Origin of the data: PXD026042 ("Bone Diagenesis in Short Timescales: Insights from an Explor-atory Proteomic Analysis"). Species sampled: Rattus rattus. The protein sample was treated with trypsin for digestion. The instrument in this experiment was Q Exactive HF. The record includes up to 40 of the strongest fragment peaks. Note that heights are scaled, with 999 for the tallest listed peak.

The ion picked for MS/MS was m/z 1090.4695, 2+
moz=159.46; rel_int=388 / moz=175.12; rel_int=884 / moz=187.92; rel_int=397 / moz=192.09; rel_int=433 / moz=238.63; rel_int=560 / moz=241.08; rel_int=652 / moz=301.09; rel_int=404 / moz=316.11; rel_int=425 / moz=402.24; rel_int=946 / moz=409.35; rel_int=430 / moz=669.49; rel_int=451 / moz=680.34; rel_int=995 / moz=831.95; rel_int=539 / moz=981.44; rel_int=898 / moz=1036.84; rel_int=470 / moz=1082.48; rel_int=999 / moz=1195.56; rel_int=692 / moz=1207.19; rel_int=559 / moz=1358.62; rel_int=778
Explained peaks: y1 (175.12); b2-H2O (241.08); b3 (316.11); y3 (402.24); y5 (680.34); y8 (981.44); y9 (1082.48); y10 (1195.56); y11 (1358.62)
Candidate: EEGFTEEYLTGEDYDVQR
Match probability: 90%
Competing matches: none in contention
Modified residues: none
Elemental formula: C94H134N22O38
Calculated mass: 2178.9229 Da
Error: +0.7 ppm
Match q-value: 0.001
Protein: Collagen alpha-1(XI) chain (Col11a1, P20909)
Observed mass: 2178.924 Da